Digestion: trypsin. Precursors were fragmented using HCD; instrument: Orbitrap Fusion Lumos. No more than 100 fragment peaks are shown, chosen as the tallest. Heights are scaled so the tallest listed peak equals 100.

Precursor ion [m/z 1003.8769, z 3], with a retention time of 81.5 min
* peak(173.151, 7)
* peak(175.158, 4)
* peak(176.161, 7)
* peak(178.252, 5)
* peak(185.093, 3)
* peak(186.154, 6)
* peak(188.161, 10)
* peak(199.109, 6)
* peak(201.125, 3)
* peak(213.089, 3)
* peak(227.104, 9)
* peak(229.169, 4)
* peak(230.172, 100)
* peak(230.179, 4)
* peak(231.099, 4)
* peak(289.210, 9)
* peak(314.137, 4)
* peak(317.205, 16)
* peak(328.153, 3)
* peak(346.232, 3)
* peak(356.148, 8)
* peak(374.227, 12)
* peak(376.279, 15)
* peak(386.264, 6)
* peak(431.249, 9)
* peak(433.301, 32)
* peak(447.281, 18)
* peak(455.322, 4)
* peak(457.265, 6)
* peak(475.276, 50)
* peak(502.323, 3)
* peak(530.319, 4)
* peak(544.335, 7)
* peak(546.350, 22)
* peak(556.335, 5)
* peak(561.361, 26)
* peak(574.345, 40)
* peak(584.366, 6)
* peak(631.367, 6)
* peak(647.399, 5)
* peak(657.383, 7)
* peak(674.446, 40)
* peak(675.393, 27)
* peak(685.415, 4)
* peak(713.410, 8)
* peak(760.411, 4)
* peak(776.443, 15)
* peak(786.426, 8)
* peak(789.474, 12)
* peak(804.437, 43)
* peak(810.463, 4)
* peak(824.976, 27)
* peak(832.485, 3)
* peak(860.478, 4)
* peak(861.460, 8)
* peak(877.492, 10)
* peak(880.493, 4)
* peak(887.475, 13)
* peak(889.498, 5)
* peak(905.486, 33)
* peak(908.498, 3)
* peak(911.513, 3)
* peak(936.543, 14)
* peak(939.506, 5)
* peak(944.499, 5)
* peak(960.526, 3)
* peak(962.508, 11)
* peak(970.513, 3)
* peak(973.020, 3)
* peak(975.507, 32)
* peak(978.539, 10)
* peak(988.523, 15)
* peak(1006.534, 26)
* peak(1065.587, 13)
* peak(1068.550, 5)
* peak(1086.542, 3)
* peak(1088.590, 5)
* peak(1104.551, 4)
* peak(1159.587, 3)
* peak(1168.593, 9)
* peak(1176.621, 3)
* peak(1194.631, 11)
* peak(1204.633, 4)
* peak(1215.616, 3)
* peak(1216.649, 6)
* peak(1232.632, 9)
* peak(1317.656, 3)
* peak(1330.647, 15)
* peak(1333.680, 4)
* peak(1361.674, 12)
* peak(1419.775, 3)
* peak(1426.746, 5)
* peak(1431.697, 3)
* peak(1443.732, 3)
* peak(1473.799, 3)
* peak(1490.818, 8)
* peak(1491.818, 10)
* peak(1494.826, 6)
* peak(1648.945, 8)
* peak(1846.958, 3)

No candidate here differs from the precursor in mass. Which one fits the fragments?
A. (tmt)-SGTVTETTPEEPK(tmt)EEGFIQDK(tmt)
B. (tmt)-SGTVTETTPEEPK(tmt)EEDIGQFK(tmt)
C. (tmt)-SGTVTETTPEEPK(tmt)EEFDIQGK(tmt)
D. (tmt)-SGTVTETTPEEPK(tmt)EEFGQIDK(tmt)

C = (tmt)-SGTVTETTPEEPK(tmt)EEFDIQGK(tmt). Matching the b and y ions to the spectrum gives 21 for A, 21 for B, 25 for C and 22 for D.

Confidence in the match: 0.99
Ion assignments: 199.109 [internal-TP]; 201.125 [internal-TV]; 213.089 [internal-TE-H2O]; 227.104 [internal-PE]; 230.172 [whole tag]; 231.099 [internal-TE]; 289.210 [a1]; 317.205 [b1]; 328.153 [internal-TPE]; 346.232 [a2]; 356.148 [internal-PEE]; 374.227 [b2]; 376.279 [y1]; 433.301 [y2]; 447.281 [a3]; 455.322 [internal-PK(tmt)]; 457.265 [b3-H2O]; 475.276 [b3]; 544.335 [y3-NH3]; 546.350 [a4]; 556.335 [b4-H2O]; 561.361 [y3]; 574.345 [b4]; 584.366 [internal-EPK(tmt)]; 647.399 [a5]; 657.383 [b5-H2O]; 674.446 [y4]; 675.393 [b5]; 713.410 [internal-EEPK(tmt)]; 776.443 [y9^2+]; 786.426 [b6-H2O]; 789.474 [y5]; 804.437 [b6]; 810.463 [internal-PEEPK(tmt)]; 824.976 [y10^2+]; 860.478 [internal-PK(tmt)EEF]; 877.492 [a7]; 880.493 [y11-H2O^2+]; 887.475 [b7-H2O]; 889.498 [y11^2+]; 905.486 [b7]; 908.498 [b13^2+]; 936.543 [y6]; 939.506 [internal-PEEPK(tmt)E]; 973.020 [b14^2+]; 975.507 [internal-PK(tmt)EEFD]; 978.539 [a8]; 988.523 [b8-H2O]; 1006.534 [b8]; 1065.587 [y7]; 1159.587 [b17-H2O^2+]; 1168.593 [b17^2+]; 1176.621 [y8-H2O]; 1194.631 [y8]; 1204.633 [a10]; 1232.632 [b10]; 1333.680 [a11]; 1361.674 [b11]; 1648.945 [y10]